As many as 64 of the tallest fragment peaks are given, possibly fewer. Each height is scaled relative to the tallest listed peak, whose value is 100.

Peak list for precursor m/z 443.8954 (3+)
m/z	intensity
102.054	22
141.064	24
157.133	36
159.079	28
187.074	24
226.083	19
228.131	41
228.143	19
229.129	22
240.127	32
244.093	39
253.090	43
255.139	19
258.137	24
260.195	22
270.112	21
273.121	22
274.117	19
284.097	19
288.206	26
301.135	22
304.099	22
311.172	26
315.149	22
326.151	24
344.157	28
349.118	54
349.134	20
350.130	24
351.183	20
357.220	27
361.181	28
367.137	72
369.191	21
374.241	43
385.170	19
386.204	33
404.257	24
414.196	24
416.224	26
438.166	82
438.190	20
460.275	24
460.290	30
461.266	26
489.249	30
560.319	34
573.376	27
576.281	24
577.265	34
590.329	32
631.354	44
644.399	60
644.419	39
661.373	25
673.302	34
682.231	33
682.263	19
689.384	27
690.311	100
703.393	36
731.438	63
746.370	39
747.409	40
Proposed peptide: GEGGILINSQGER
Certainty: almost certain
PTMs: none; Calculated monoisotopic mass: 1328.6684 Da; Explained intensity: 21%; Bond coverage: 7 of 12; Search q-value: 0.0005; Protein: Succinate dehydrogenase [ubiquinone] flavoprotein subunit, mitochondrial (Sdha, Q8K2B3); Position in protein: 313-325; Taxon: Mus musculus; Measured neutral mass: 1328.664 Da; Order not shown by the fragments: G1-E2, G4-I5, G11-R13
Peak assignments:
102.054  Imm-E
159.079  a_2
187.074  b_2
226.083  b_3-H2O
244.093  b_3
344.157  y_3-NH3
361.181  y_3
386.204  a_5
414.196  b_5
489.249  y_4
576.281  y_5
673.302  y_6-NH3
690.311  y_6

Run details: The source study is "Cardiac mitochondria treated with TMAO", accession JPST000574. Source species: Mus musculus. Sample details: run type: fraction series; material: cardiac mitochondria; extract: SDS-PAGE in-gel tryptic digest. The peptides come from proteins digested with trypsin. Instrument = TripleTOF 5600.